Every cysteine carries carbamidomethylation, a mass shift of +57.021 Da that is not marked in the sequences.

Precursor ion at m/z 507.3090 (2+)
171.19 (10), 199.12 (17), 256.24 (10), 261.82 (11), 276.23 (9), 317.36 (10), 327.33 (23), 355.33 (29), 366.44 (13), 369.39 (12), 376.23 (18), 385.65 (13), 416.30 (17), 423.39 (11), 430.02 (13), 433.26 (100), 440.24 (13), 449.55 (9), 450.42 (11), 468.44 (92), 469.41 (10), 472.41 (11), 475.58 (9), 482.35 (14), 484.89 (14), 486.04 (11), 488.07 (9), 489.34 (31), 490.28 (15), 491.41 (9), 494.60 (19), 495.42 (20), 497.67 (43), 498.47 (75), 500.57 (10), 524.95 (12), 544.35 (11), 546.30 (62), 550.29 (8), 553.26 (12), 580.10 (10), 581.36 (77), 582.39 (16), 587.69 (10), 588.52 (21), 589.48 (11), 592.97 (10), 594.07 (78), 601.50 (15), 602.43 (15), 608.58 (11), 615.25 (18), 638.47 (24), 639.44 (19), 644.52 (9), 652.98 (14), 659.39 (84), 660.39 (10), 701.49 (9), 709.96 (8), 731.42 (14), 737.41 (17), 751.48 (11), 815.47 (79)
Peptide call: VVGVLLGSNR
Certainty: 99%
Next best: nothing close
Formula: C44H80N14O13 | Calculated mass: 1012.6029 Da | Error: +0.5 ppm | Matched intensity: 50% | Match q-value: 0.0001 | Precursor neutral mass: 1012.603 Da | Order not shown by the fragments: S8-R10
Assignments: y3 (376.23); y4 (433.26); y5 (546.30); y6 (659.39); y8 (815.47); b2 (199.12); b3 (256.24); b4 (355.33); b5 (468.44); b6 (581.36); b7 (638.47); a2 (171.19); prec-H2O²⁺ (498.47); b5+i (469.41); b6+i (582.39); y6+i (660.39)

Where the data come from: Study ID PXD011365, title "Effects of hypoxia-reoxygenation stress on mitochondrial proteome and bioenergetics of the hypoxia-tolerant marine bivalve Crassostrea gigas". Source species: Magallana gigas. The protease used was trypsin. Ion dissociation was performed by CID. MS2 resolution: low (0.5 m/z tolerance).